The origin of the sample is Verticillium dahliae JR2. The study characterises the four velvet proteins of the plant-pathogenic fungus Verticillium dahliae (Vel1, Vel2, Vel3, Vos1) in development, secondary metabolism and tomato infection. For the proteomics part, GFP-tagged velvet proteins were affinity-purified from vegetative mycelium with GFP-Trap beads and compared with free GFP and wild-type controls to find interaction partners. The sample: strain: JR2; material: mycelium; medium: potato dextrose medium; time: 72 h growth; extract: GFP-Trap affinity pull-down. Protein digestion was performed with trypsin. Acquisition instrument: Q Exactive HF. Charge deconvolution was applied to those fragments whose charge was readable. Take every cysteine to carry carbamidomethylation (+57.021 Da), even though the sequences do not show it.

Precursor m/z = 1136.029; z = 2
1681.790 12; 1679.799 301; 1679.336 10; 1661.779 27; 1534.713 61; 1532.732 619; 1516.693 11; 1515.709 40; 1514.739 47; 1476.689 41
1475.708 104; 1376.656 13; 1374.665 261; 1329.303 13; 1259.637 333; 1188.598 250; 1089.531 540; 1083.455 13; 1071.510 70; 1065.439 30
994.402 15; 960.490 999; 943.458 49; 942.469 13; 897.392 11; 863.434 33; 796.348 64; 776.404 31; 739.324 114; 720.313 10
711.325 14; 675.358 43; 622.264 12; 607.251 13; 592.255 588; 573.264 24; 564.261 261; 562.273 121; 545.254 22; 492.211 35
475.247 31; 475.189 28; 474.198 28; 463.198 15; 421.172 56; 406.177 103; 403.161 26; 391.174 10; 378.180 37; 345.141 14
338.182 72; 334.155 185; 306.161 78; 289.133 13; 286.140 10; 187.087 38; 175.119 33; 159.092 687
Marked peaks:
175.12  y1 +R
338.18  y2 +Y
562.27  y4 +SH
675.36  y5 +L
776.40  y6 +T
863.43  y7 +S
960.49  y8 +P
1089.53  y9 +E
1188.60  y10 +V
1259.64  y11 +A
1374.67  y12 +D
1475.71  y13 +T
1532.73  y14 +G
1679.80  y15 +F
406.18  b3 +(-17.03)-QFF
592.26  b4 +W
739.32  b5 +F
796.35  b6 +G
897.39  b7 +T
1083.46  b9 +DA
943.46  y8-NH3
1515.71  y14-NH3
1661.78  y15-H2O
994.40  b8-H2O
1065.44  b9-H2O
378.18  a3
564.26  a4
711.33  a5
286.14  DAV internal
306.16  FW-CO internal
334.16  FW internal
345.14  GTDA internal
391.17  WFG internal
421.17  FGTD internal
159.09  Imm-W
Hits:
#1 (-17.03)-QFFWFGTDAVEPSTLSHYR, 99%
Chemical formula: C108H143N25O30
Monoisotopic mass: 2270.0433 Da
Backbone bonds with an ion: 15 of 18
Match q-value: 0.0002
Order not fixed by the main ion series: Q1-F3, S16-H17